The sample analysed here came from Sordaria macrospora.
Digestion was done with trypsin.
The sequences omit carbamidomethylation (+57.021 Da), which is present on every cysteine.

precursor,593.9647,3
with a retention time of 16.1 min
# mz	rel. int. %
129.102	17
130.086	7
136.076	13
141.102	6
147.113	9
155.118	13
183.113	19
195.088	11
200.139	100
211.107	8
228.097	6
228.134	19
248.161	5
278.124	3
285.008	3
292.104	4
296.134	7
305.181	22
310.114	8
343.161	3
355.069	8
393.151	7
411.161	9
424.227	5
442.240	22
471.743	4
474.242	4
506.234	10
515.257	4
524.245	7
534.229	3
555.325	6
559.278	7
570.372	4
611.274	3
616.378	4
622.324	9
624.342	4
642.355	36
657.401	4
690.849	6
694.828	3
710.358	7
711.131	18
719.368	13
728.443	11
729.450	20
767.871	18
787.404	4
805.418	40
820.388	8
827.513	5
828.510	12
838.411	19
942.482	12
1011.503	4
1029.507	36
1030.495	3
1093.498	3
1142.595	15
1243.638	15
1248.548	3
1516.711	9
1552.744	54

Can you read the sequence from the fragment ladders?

The precursor, m/z 593.9647 with charge state 3+, has neutral mass 1778.872 Da.

y fragments, read from the C-terminus, starting with one water and one proton (19.018):
y1 147.113: +128.095 = K
y2 248.161: +101.048 = T
y3 305.181: +57.020 = G
y4 442.240: +137.059 = H
y5 555.325: +113.085 = L/I
y6 642.355: +87.030 = S
y7 805.418: +163.063 = Y
y8 942.482: +137.064 = H
y9 1029.507: +87.025 = S
y10 1142.595: +113.088 = L/I
y11 1243.638: +101.043 = T
y(n) 1552.744: +309.106 = a gap (residues unknown)
From: last y ion; to: whole peptide (MH+); difference: 227.14 = a gap, perhaps A + R, or L/I + N, or Q + V

b ladder, read from the N-terminal end, beginning with a proton (1.007):
b2 228.134: +227.127 = a gap, perhaps A + R, or L/I + N, or Q + V
b3 343.161: +115.027 = a gap consistent with D
b(n) 838.411: +495.250 = a gap (residues unknown)

Joining the ladders at b 343.161 and y 1243.638: 194.09 = a gap, perhaps G + H, or P + P

Result: <227.127><115.027><194.09>TLSHYSLHGTK, incomplete where a mass is shown. I and L are not distinguished.

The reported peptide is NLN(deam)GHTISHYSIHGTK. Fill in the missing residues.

NL accounts for the 227.127 gap (calc. 227.127).
N(deam) accounts for the 115.027 gap (calc. 115.027).
GH accounts for the 194.09 gap (calc. 194.080).
Whole peptide: calculated 1778.870 Da, measured 1778.872.

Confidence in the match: high, 99%
Explained peaks: 200.139 a2+, 1552.744 y14+, 805.418 y7+, 642.355 y6+, 1029.507 y9+, 442.240 y4+, 305.181 y3+, 838.411 b8+, 228.134 b2+, 767.871 y14-H2O++, 129.102 y1-H2O+, 1243.638 y11+, 1142.595 y10+, 719.368 y13++, 136.076 immonium Y, 942.482 y8+, 195.088 internal GH, 411.161 internal N(deam)GHT, 147.113 y1+, 622.324 y11++, 310.114 internal N(deam)GH, 820.388 b8-H2O+, 211.107 b2-NH3+, 710.358 y13-H2O++, 296.134 internal GHT, 130.086 y1-NH3+, 555.325 y5+, 690.849 y12++, 424.227 y4-H2O+, 248.161 y2+, 624.342 y6-H2O+, 787.404 y7-H2O+, 471.743 y8++, 515.257 y9++, 1011.503 y9-H2O+, 343.161 b3+, 278.124 internal GHT-H2O